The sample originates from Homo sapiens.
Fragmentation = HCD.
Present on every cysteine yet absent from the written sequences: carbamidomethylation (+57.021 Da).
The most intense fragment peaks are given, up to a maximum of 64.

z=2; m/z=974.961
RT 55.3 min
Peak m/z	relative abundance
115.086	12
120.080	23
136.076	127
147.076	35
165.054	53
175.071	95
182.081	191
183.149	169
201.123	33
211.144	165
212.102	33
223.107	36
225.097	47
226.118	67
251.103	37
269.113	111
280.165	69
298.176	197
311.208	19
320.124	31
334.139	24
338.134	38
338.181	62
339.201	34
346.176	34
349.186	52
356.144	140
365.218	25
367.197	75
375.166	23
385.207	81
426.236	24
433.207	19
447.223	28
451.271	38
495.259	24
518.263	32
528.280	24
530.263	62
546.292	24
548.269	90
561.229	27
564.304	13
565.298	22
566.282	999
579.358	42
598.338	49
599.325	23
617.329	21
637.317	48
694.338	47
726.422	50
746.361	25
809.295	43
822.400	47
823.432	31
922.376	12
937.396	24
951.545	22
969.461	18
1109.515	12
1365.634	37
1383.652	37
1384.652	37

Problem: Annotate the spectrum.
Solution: {"182.081": "y1 +Y", "269.113": "y2 +S", "356.144": "y3 +S", "566.282": "y5 +PL", "637.317": "y6 +A", "694.338": "y7 +G", "822.400": "y8 +Q", "969.461": "y9 +F", "201.123": "b2 +VT", "564.304": "b5 +YSL", "1383.652": "b13", "251.103": "y2-H2O", "338.134": "y3-H2O", "548.269": "y5-H2O", "346.176": "b3-H2O", "433.207": "b4-H2O", "546.292": "b5-H2O", "617.329": "b6-H2O", "1109.515": "b10-H2O", "1365.634": "b13-H2O", "147.076": "int. SS-CO", "175.071": "int. SS", "183.149": "int. PL-CO", "211.144": "int. PL", "226.118": "int. GAP", "280.165": "int. PLS-H2O", "298.176": "int. PLS", "339.201": "int. GAPL", "385.207": "int. PLSS", "120.080": "F immonium", "136.076": "Y immonium", "1384.652": "b13 isotope"}

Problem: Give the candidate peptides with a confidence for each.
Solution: VTYSLAEDTFQGAPLSSY
How sure: secure

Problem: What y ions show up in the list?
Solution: y1, y2, y3, y5, y6, y7, y8 and y9.

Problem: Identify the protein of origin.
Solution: Protocadherin gamma-A5 (PCDHGA5, Q9Y5G8), residues 487 to 504.

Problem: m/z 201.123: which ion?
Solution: The peak at m/z 201.123 is the ion b2, which here means the first 2 residues (VT), charge 1+.

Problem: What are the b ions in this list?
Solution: b2, b5 and b13.